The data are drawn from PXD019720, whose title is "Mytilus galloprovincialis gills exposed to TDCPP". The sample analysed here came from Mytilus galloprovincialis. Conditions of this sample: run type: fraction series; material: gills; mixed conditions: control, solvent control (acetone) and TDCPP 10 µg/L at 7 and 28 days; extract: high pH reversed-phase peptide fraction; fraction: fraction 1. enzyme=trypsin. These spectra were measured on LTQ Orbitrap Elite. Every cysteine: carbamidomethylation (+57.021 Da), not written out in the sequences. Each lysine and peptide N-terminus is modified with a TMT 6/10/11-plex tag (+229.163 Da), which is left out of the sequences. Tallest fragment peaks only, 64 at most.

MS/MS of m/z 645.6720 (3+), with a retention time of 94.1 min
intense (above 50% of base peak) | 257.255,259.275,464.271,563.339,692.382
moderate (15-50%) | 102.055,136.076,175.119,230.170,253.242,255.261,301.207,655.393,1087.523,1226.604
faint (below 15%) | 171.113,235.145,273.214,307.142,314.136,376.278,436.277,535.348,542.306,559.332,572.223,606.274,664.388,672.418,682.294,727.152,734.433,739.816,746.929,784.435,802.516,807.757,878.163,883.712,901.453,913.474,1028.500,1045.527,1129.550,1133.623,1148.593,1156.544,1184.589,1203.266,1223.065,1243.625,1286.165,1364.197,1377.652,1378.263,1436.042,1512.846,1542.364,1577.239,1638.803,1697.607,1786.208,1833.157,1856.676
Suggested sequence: AYVEPTDEELEVRR
Confidence in the match: 0.99
Also possible: -
Molecular formula: C81[13C]4H136N21[15N]O29
Mass error: -0.3 ppm
Matched intensity: 54%
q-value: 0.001
Protein match: AP-3 complex subunit delta (MGAL_10B013723, A0A8B6GT04)
Order not fixed by the main ion series: P5-T6, D7-E9, E11-R13
Fragment matches:
102.055 → immonium E
136.076 → immonium Y
175.119 → y1
230.170 → cleaved tag
273.214 → a1
301.207 → b1
314.136 → internal PTD
436.277 → a2
464.271 → b2
535.348 → a3
542.306 → y4-NH3
559.332 → y4
563.339 → b3
572.223 → internal PTDEE
655.393 → y5-NH3
664.388 → a4
672.418 → y5
692.382 → b4
784.435 → y6-NH3
913.474 → y7-NH3
1028.500 → y8-NH3
1045.527 → y8
1129.550 → y9-NH3
1226.604 → y10-NH3
1243.625 → y10